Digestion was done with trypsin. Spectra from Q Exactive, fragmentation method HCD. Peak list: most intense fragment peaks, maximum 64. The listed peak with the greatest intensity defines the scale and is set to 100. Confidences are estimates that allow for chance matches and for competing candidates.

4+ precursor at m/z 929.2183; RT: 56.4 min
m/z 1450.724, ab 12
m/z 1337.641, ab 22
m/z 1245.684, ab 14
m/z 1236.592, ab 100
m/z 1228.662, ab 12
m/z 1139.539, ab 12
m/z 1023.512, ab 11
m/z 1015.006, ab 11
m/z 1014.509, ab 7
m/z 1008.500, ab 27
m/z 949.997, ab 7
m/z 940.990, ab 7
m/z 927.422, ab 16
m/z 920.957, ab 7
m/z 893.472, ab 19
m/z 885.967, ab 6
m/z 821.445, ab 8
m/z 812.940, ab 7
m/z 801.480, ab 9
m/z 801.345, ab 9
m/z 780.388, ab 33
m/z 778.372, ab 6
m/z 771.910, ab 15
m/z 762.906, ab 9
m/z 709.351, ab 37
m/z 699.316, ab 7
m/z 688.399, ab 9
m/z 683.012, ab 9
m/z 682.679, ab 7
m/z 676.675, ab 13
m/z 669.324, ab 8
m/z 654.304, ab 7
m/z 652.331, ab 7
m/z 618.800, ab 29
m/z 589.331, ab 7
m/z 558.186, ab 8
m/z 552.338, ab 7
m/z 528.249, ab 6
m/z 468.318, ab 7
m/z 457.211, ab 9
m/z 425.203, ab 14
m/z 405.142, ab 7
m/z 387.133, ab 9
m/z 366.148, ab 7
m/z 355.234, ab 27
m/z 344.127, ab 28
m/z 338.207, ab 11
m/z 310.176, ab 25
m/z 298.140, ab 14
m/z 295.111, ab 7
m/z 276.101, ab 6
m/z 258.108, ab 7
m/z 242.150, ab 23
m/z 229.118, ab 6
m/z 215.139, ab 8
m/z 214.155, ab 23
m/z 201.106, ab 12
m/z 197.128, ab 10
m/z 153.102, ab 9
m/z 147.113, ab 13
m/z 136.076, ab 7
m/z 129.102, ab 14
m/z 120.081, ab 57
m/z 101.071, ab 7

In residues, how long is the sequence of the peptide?
33 residues in total.

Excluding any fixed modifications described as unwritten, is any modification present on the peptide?
Yes, list oxidation on M18.

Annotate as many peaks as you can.
a1 (101.071) | immonium F (120.081) | y1-H2O (129.102) | immonium Y (136.076) | y1 (147.113) | internal-LT-H2O (197.128) | a2 (214.155) | internal-LT (215.139) | internal-EV (229.118) | b2 (242.150) | internal-EQ (258.108) | internal-QM[Oxidation] (276.101) | internal-M[Oxidation]F (295.111) | internal-PAE (298.140) | y2 (310.176) | b3-NH3 (338.207) | internal-PMD (344.127) | b3 (355.234) | internal-M[Oxidation]FA (366.148) | internal-EQM[Oxidation]-H2O (387.133) | internal-EQM[Oxidation] (405.142) | y3 (425.203) | internal-PMDL (457.211) | b4 (468.318) | internal-PMDLA (528.249) | b5-NH3 (552.338) | y11++ (618.800) | y5 (652.331) | y12++ (669.324) | y6 (709.351) | b14-H2O++ (762.906) | b14++ (771.910) | y7 (780.388) | b15-NH3++ (812.940) | b15++ (821.445) | b16++ (885.967) | y8 (893.472) | b17-H2O++ (940.990) | b17++ (949.997) | y9 (1008.500) | b18-H2O++ (1014.509) | b18-NH3++ (1015.006) | b18++ (1023.512) | y10 (1139.539) | b11-NH3 (1228.662) | y11 (1236.592) | b11 (1245.684) | y12 (1337.641) | y13 (1450.724)

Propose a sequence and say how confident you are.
{"QLLLTQADKFSPAEVEQM[Oxidation]FALTPMDLAGNIDYK": "99%"}

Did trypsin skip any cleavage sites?
Yes; the enzyme missed 1, after K9.